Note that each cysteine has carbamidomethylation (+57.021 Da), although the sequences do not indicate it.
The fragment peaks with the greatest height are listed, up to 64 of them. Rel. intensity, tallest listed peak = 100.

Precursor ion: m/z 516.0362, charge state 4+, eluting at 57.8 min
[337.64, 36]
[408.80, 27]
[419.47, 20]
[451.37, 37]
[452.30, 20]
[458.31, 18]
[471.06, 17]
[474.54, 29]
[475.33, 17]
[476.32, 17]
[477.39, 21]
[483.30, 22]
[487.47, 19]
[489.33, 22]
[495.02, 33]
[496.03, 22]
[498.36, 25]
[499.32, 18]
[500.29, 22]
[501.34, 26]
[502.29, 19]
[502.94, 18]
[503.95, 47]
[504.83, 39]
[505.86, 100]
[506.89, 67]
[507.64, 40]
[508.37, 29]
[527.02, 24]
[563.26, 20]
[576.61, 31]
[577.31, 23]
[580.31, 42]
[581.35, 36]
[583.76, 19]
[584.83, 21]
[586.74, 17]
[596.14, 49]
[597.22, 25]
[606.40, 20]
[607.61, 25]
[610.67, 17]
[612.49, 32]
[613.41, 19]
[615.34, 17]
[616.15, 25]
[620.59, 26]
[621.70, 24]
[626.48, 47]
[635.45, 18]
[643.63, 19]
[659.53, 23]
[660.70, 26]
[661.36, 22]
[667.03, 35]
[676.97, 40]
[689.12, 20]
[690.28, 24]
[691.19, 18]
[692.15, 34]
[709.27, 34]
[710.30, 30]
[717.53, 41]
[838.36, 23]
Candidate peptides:
1. ALIEAEKVAQVAEITYGQK: high, 99%
Elemental formula: C92H153N23O30 | Calculated mass: 2060.1154 Da | Explained intensity: 17% | Cleavages seen: 6 of 18 | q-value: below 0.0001 | Protein match: Erlin-2 (Erlin2, Q8BFZ9) | Position in protein: 214-232 | Precursor neutral mass: 2060.116 Da | Residues the ladder does not order: A1-L2, I3-V11, Y16-K19
Labelled peaks:
y4 495.02
b11++ 576.61
y5 596.14
y5 isotope 597.22
b12++ 612.49
y17+++ 626.48
b13++ 676.97
y6 709.27
y7 838.36

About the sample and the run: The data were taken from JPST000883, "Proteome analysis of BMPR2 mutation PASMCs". In terms of species, the sample is from Mus musculus. The sample: material: pulmonary artery smooth muscle cells; treatment: hypoxia. Proteins were subjected to digestion with trypsin. Instrument = Orbitrap Fusion ETD. Fragment m/z values are accurate only to about 0.5.